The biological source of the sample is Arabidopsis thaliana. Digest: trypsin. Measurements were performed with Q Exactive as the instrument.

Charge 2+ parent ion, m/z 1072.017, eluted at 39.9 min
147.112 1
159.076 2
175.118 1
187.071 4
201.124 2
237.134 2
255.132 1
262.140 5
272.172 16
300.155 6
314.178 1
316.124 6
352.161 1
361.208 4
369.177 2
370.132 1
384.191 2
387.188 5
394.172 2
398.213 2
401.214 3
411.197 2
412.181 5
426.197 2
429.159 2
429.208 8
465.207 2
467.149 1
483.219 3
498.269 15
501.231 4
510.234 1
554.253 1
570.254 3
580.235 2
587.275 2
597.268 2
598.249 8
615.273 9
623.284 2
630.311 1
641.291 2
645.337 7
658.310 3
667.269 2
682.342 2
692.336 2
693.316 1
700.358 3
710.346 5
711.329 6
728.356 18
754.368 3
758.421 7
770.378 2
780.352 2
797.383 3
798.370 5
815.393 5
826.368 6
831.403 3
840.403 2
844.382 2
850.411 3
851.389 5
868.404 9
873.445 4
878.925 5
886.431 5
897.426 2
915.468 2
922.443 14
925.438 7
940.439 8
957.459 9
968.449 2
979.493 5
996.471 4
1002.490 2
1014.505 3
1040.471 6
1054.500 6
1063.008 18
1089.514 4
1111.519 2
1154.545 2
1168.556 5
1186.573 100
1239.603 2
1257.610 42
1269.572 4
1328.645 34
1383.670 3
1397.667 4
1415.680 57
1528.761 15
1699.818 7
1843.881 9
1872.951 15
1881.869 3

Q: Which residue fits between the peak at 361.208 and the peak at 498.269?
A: Gap 137.061: histidine (H), residue mass 137.059.

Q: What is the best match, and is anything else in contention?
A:
1. DALSGGNLSAAPSEDLFHVDK	confident, 99%

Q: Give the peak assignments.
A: 147.112 = y1; 159.076 = a2; 187.071 = b2; 201.124 = int LS; 237.134 = int HV; 262.140 = y2; 300.155 = b3; 316.124 = int SGGN; 352.161 = int HVD; 361.208 = y3; 369.177 = b4-H2O; 387.188 = b4; 426.197 = b5-H2O; 429.159 = int PSED; 483.219 = b6-H2O; 498.269 = y4; 501.231 = b6; 587.275 = a7; 597.268 = b7-H2O; 598.249 = b7-NH3; 615.273 = b7; 645.337 = y5; 700.358 = a8; 710.346 = b8-H2O; 711.329 = b8-NH3; 728.356 = b8; 758.421 = y6; 797.383 = b9-H2O; 798.370 = b9-NH3; 815.393 = b9; 850.411 = y16++; 868.404 = b10-H2O; 873.445 = y7; 878.925 = y17++; 886.431 = b10; 922.443 = y18++; 940.439 = b11-NH3; 957.459 = b11; 1002.490 = y8; 1014.505 = y20++; 1063.008 = prec-H2O++; 1089.514 = y9; 1168.556 = y10-H2O; 1186.573 = y10; 1239.603 = y11-H2O; 1257.610 = y11; 1328.645 = y12; 1397.667 = y13-H2O; 1415.680 = y13; 1528.761 = y14; 1699.818 = y16; 1843.881 = y18